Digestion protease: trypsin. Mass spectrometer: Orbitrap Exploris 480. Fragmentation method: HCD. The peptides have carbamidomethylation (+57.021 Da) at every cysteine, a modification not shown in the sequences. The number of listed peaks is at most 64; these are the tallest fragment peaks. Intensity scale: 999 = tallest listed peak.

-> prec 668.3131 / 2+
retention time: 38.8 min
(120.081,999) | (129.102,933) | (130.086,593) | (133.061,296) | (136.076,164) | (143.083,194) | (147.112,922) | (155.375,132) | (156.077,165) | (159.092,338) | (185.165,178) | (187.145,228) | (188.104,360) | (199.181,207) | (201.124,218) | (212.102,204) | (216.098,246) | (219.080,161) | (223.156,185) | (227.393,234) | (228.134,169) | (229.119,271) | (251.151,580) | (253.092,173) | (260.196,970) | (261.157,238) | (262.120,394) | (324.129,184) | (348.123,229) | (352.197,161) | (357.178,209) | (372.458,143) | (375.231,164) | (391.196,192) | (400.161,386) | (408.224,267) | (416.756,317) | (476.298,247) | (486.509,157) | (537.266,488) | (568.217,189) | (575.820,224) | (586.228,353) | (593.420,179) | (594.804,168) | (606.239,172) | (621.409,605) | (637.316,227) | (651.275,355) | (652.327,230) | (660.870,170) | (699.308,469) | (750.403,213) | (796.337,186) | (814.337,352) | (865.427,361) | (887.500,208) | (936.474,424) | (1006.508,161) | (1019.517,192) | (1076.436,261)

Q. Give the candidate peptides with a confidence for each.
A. FDHADIFDDLK
Confidence in the match: secure

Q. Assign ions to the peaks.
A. {"120.081": "imm F", "260.196": "y2", "129.102": "y1-H2O", "147.112": "y1", "130.086": "y1-NH3", "537.266": "y9^2", "699.308": "b6", "936.474": "y8", "400.161": "b3", "865.427": "y7", "586.228": "b5", "1076.436": "b9", "637.316": "y5", "750.403": "y6", "568.217": "b5-H2O", "324.129": "int DHA", "375.231": "y3"}

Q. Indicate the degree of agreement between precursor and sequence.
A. With a calculated m/z of 668.3144, the error comes to -2.0 ppm.

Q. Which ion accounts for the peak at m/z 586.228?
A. The peak at m/z 586.228 is b5: the first 5 residues (FDHAD), charge 1+.

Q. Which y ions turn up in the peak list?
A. y1, y2, y3, y5, y6, y7, y8 and y9.

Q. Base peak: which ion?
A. Assignment for m/z 120.081: imm F, i.e. the immonium ion of phenylalanine.